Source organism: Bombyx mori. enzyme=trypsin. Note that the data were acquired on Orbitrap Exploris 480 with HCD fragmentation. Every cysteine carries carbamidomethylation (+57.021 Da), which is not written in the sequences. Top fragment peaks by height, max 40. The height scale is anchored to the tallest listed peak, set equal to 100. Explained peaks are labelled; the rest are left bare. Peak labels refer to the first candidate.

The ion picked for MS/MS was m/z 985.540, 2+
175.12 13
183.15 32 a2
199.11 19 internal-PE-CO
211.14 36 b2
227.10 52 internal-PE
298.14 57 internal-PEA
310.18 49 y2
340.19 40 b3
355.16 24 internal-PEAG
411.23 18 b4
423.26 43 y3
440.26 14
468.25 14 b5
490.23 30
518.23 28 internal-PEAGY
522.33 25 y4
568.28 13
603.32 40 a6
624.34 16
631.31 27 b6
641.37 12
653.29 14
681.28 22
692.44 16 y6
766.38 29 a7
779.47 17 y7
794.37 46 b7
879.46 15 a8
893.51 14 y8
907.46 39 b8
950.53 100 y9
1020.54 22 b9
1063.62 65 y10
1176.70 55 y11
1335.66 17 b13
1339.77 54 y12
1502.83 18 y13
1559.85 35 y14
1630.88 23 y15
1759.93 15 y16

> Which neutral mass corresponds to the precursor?
1969.065 Da, calculated as (m/z − 1.00728) × 2.

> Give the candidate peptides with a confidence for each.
{"LPEAGYYLIGNSGLVLYK": "99%"}

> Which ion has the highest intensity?
m/z 950.53: y9, the last 9 residues (GNSGLVLYK), charge 1+.

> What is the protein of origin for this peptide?
Peptidase M14 domain-containing protein (A0A8R2R590), residues 352 to 369.